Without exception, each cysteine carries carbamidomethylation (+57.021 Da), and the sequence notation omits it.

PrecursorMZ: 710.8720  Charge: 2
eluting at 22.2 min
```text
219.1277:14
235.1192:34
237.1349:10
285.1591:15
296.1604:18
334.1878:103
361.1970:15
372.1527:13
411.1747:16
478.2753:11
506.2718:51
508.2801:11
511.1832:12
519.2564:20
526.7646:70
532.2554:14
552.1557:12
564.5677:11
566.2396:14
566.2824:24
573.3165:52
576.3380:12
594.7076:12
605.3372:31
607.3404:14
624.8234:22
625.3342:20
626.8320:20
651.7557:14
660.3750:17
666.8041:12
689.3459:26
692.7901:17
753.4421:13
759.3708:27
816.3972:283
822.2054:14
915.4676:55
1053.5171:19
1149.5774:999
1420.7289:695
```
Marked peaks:
- y6, 573.3165
- y8, 759.3708
- y9, 816.3972
- y10, 915.4676
- y11++, 526.7646
- y12, 1149.5774
- y13++, 624.8234
- b5, 506.2718
- b6, 605.3372
- y12-H2O++, 566.2824
- a5, 478.2753
- precursor, 1420.7289
- int PH, 235.1192
- int HV, 237.1349
- int VPH, 334.1878
Proposed peptide: TAVPHVGADNVAGGR
Chance of being right: 0.99
Alternatives: none found
Mods: none
Calculated monoisotopic mass: 1419.7219 Da
Error: +5.3 ppm
Bond coverage: 7 of 14
Taxon: Caulobacter vibrioides
Stretches of unproven order: T1-A2, A8-D9, N10-R15

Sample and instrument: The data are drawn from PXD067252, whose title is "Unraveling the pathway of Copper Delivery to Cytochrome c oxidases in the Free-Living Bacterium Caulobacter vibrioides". The origin of the sample is Caulobacter vibrioides NA1000. Experimental condition: strain: NA1000; material: whole cells. Digest: trypsin. Mass spectrometer: timsTOF Pro.